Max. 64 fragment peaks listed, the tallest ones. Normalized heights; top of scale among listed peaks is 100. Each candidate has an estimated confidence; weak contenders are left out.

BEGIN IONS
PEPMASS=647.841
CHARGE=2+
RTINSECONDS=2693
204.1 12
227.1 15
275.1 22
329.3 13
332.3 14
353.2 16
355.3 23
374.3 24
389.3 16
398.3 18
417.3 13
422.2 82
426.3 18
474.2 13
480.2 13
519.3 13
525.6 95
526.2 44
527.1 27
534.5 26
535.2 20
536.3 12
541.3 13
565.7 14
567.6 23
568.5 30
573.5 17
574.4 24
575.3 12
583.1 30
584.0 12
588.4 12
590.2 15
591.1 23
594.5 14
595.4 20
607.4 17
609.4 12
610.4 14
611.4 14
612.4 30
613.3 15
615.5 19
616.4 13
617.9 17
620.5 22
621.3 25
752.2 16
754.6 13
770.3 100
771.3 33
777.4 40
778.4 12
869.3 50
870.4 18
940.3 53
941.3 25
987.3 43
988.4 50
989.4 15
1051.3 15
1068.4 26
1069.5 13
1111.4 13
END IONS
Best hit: LLQAVENGDAEK(+8), firm, 99%
Bond coverage: 4 of 11
Protein: Ankycorbin (RAI14, Q9P0K7)
Taxon: Homo sapiens
Measured neutral mass: 1293.667 Da
Identified fragments: {"227.1": "b2", "355.3": "y3 or b3", "398.3": "a4", "426.3": "b4", "525.6": "b5 or y10-H2O 2+", "752.2": "y7-H2O", "770.3": "y7", "771.3": "y7 iso1", "869.3": "y8", "870.4": "y8 iso1", "940.3": "y9", "941.3": "y9 iso1", "1068.4": "y10", "1069.5": "y10 iso1"}

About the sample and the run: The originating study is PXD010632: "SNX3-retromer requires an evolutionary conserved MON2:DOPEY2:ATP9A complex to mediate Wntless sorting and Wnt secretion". The analysed material came from Homo sapiens. The sample: strain: RPE-1; material: cell lysate; extract: GFP nanotrap immunoprecipitation; silac channels: GFP (light), GFP-SNX3 (medium), GFP-SNX12 (heavy). The protease used was trypsin. Spectra from LTQ Orbitrap Velos, fragmentation method CID. Fragment m/z values are accurate only to about 0.5.